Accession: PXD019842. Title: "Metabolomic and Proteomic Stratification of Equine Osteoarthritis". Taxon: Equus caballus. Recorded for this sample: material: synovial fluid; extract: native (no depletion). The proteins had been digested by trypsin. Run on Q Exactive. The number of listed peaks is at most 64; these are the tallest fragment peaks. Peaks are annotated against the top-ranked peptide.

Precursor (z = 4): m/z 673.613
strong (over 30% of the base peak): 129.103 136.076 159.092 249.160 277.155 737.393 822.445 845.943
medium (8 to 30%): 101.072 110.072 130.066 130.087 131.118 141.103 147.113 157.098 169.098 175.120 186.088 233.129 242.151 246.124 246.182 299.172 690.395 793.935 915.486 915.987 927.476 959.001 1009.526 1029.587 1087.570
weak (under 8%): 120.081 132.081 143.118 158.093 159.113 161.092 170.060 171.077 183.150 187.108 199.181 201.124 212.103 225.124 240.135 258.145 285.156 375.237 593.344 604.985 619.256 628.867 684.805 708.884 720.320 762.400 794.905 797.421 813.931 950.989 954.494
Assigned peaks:
175.12  y1
593.34  y5
690.40  y6
1029.59  y9
628.87  y11^2
708.88  y12^2
737.39  y13^2
793.94  y14^2
822.45  y15^2
915.49  y16^2
959.00  y17^2
1009.53  y18^2
1087.57  y20^2
277.16  b2
158.09  y1-17
813.93  y15-17^2
249.16  a2
129.10  internal GV-28
157.10  internal GV
186.09  internal QG
201.12  internal VT
212.10  internal PN
240.14  internal GVT-18
242.15  internal LQ
258.15  internal GVT
285.16  internal QGV
299.17  internal LQG
101.07  imm(Q)
136.08  imm(Y)
159.09  imm(W)
915.99  y16^2 isotope
Proposed peptide: YILQGVTSWGLGC(+57.02)ARPNKPGVYVR
Probability correct: 99%
Alternative assignments: none
PTMs: carbamidomethylation on C13
Formula: C122H191N35O32S
Matched intensity: 71%
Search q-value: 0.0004
Source protein: Plasminogen (PLG, P80010)
Position in protein: 300-323
Species: Equus caballus
Measured neutral mass: 2690.423 Da
Order not fixed by the main ion series: Y1-I2, L3-Q4, G5-V6, A14-R15, P16-K18, G20-V23